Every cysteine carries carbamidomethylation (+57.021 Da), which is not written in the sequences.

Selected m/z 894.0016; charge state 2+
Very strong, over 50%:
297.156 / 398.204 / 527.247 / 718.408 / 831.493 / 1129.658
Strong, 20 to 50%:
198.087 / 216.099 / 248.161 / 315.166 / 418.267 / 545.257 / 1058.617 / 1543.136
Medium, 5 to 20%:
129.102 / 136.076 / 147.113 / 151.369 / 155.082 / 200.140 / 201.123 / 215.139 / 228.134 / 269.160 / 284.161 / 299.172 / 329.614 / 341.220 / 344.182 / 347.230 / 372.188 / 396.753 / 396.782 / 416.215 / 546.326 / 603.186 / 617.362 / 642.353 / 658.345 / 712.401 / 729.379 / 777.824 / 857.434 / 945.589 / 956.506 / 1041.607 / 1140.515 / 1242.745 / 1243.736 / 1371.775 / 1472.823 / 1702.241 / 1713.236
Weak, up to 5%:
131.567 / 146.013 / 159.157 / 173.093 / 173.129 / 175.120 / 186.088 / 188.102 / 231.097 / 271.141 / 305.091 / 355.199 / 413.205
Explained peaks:
m/z 527.247: b5-H2O+
m/z 398.204: b4-H2O+
m/z 1129.658: y11+
m/z 297.156: b3-H2O+
m/z 718.408: y7+
m/z 831.493: y8+
m/z 315.166: b3+
m/z 1058.617: y10+
m/z 198.087: b2-H2O+
m/z 216.099: b2+
m/z 248.161: y2+
m/z 545.257: b5+
m/z 418.267: y4+
m/z 1472.823: y14+
m/z 617.362: y6+
m/z 956.506: b9+
m/z 729.379: b7+
m/z 299.172: LAN internal
m/z 658.345: b6+
m/z 1371.775: y13+
m/z 228.134: NL internal
m/z 546.326: y5+
m/z 341.220: NLI internal
m/z 1242.745: y12+
m/z 372.188: TAQA internal
m/z 416.215: b4+
m/z 147.113: y1+
m/z 347.230: y3+
m/z 200.140: NL-CO internal
m/z 344.182: TEL internal
m/z 201.123: TV internal
m/z 129.102: y1-H2O+
m/z 155.082: TA-H2O internal
m/z 215.139: IT internal
m/z 231.097: TE internal
m/z 188.102: a2+
m/z 271.141: AQA internal
m/z 173.093: TA internal
m/z 173.129: TV-CO internal
m/z 186.088: AN internal
Candidate: (carb)-ATVTELANLITAQAVTK (confidence 90%)
Formula: C77H135N21O27; Precursor mass error: +2.8 ppm; Share of listed intensity explained: 82%; Cleavages seen: 14 of 16; Protein match: Chemotaxis protein CheX (cheX, A0A0B7GUY3); Observed mass: 1785.989 Da

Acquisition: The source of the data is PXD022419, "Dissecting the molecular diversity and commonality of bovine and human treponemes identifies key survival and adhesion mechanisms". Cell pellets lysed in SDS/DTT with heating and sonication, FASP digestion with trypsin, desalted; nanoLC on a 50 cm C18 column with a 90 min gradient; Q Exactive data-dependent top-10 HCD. The sample: organism: Treponema phagedenis; material: cell pellet. The proteins underwent trypsin digestion. Data were collected on Q Exactive.